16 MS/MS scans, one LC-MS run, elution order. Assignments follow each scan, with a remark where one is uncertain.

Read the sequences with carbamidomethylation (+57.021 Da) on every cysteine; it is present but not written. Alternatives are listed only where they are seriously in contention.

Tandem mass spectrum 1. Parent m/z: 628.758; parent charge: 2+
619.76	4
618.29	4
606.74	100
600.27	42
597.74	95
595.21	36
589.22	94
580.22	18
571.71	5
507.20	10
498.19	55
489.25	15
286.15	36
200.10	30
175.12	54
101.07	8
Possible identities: unidentified

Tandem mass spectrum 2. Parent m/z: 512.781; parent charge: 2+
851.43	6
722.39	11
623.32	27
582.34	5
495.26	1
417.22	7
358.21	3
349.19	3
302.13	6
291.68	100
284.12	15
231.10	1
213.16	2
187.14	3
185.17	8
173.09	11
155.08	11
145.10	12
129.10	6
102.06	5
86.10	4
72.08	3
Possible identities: unassigned

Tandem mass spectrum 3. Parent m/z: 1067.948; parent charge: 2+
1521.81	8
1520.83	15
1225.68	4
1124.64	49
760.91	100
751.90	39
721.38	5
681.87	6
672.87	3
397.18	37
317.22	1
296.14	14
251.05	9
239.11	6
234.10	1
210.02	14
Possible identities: no reliable match

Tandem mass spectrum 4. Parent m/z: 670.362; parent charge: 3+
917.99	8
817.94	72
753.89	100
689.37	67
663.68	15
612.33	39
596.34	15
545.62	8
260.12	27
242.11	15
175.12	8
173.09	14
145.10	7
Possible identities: unknown

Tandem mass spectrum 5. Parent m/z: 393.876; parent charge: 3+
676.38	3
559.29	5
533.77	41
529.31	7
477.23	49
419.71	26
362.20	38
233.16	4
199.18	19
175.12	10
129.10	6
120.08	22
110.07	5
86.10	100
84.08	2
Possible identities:
1. ILDDFSTGRR (0.95)
Fragment annotation:
86.10  immonium L/I
120.08  immonium F
175.12  y1
199.18  a2
362.20  y6 2+
419.71  y7 2+
477.23  y8 2+
533.77  y9 2+
559.29  y5-NH3

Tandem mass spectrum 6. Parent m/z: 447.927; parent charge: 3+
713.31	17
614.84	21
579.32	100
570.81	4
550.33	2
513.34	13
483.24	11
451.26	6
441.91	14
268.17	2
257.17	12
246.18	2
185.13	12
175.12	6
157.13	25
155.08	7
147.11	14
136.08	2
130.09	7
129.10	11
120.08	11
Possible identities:
1. IAPREPQVLYR (0.85)
2. none of these (0.15)
Fragment annotation:
136.08  immonium Y
157.13  a2
175.12  y1
185.13  b2
451.26  y3
550.33  y4
570.81  y9-NH3 2+
579.32  y9 2+
614.84  y10 2+

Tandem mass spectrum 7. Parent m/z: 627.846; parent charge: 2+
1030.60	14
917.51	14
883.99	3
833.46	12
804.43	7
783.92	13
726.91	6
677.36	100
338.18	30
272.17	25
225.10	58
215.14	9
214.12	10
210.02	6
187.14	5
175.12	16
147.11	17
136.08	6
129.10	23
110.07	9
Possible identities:
1. SHLLAMGGLVEK (0.90)
Fragment annotation:
110.07  immonium H
129.10  y1-H2O
147.11  y1
225.10  b2
338.18  b3
804.43  y8
917.51  y9
1030.60  y10

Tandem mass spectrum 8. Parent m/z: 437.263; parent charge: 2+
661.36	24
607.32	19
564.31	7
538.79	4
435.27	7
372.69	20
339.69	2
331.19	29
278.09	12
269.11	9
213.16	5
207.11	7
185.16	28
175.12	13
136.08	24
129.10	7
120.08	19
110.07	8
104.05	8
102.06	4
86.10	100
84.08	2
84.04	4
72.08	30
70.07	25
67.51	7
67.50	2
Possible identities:
1. VIPEFIR (0.70)
2. none of these (0.30)
Fragment annotation:
70.07  immonium P
72.08  immonium V
84.04  immonium E-H2O
86.10  immonium L/I
102.06  immonium E
120.08  immonium F
175.12  y1
185.16  a2
213.16  b2
331.19  y5 2+
435.27  y3
564.31  y4
661.36  y5

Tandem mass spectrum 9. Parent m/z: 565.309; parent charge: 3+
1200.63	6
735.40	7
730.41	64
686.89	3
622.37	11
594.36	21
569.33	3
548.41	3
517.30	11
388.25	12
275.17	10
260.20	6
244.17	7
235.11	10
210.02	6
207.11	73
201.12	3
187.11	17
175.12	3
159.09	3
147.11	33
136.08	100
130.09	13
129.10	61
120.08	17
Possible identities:
1. AYSEGTTLREAALALK (0.90)
Fragment annotation:
129.10  y1-H2O
130.09  y1-NH3
136.08  immonium Y
147.11  y1
207.11  a2
235.11  b2
260.20  y2
622.37  y12 2+
686.89  y13 2+
730.41  y14 2+

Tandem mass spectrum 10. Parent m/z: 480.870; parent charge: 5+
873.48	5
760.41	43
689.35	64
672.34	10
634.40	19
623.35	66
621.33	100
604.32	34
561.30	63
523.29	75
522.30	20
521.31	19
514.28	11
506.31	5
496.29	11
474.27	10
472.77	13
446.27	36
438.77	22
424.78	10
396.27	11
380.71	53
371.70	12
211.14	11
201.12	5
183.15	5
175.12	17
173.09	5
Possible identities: not identified

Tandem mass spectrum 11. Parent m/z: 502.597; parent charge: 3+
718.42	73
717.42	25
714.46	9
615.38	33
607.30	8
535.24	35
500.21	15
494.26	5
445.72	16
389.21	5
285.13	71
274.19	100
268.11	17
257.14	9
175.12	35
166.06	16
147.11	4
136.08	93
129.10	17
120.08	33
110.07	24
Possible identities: none found

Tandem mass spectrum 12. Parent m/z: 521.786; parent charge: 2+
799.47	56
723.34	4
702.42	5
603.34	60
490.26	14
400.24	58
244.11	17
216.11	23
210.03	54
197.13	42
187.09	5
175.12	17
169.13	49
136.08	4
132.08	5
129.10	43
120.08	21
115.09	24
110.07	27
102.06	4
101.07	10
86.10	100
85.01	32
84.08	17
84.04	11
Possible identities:
1. GWPVISLRD (0.85)
2. none of these (0.15)
Fragment annotation:
86.10  immonium L/I
169.13  int PV-CO
197.13  int PV
216.11  a2
244.11  b2
400.24  y7 2+
490.26  y4
603.34  y5
702.42  y6
799.47  y7

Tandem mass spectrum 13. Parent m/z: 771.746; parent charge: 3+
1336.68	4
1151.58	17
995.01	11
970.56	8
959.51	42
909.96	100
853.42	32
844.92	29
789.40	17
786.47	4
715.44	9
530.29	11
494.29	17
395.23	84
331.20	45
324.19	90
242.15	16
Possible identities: unassigned

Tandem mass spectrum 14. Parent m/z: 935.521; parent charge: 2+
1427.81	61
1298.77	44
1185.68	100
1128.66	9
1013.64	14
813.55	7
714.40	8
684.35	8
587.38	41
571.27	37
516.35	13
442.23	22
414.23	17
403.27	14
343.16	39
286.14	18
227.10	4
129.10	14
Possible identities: not identified
Several fragments fit a peptide of similar m/z: GDLGVEIGDAELIAIQKK (2+, m/z 935.02): b3 286.14, b4 343.16, y3 403.27, b5 442.23, y4 516.35, b6 571.27, y5 587.38, b7 684.35, y7 813.55, y9 1013.64, y10 1128.66, y11 1185.68, y12 1298.77, y13 1427.81

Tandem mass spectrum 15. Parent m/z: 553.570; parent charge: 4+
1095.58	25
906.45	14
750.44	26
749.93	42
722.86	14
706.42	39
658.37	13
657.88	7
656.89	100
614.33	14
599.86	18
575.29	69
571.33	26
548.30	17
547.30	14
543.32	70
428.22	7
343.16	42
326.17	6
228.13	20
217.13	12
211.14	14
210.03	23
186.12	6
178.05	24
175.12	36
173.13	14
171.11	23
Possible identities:
1. GGVGKTNVSVNLSLALAELGRR (0.90)
Fragment annotation:
171.11  int LG
175.12  y1
186.12  a3
228.13  int NL
543.32  y10 2+
571.33  y16 3+
599.86  y11 2+
614.33  b7
656.89  y12 2+
706.42  y13 2+
749.93  y14 2+

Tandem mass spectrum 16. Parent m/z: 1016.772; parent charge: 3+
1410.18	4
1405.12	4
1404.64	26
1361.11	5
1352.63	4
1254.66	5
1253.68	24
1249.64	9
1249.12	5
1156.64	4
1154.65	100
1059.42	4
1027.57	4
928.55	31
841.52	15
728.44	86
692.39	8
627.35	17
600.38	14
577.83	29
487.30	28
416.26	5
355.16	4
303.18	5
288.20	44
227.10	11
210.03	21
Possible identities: not identified

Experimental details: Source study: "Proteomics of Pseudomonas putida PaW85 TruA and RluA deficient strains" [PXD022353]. The sample is from Pseudomonas putida KT2440. Recorded for this sample: strain: PaW85 (KT2440 isogenic); material: whole cells; genotype: truA deletion; medium: M9 glucose + casamino acids; time: mid-log phase. Proteins were subjected to digestion with trypsin. Measured on LTQ Orbitrap XL.